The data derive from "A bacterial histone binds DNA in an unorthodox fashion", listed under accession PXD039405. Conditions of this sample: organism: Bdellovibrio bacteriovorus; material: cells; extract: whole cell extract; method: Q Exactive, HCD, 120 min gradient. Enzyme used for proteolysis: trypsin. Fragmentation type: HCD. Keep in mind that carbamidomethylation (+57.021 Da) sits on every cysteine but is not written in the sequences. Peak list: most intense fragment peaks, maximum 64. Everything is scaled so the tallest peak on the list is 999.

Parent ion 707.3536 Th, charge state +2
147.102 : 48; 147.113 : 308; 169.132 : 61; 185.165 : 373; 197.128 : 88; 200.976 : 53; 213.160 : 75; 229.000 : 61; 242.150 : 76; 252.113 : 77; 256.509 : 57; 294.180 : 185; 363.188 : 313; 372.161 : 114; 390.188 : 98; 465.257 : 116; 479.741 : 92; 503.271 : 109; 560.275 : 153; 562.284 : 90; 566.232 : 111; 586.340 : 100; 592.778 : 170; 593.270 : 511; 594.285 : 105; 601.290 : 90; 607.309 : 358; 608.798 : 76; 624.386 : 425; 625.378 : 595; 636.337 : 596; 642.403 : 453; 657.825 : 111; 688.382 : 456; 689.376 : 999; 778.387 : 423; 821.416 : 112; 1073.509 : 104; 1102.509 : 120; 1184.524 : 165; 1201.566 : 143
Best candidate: VIQDHNAPGSTFK (strong, 90%)
Mods: none
Precursor error: -8.6 ppm
Bonds covered: 8 of 12
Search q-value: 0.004
Stretches of unproven order: N6-A7, P8-T11
Peak annotations: 147.11 [y1], 185.17 [a2], 213.16 [b2], 294.18 [y2], 479.74 [y9++], 592.78 [y11-NH3++], 601.29 [y11++], 636.34 [y6], 657.83 [y12++], 778.39 [b7], 821.42 [y8], 1073.51 [y10], 1184.52 [y11-NH3], 1201.57 [y11]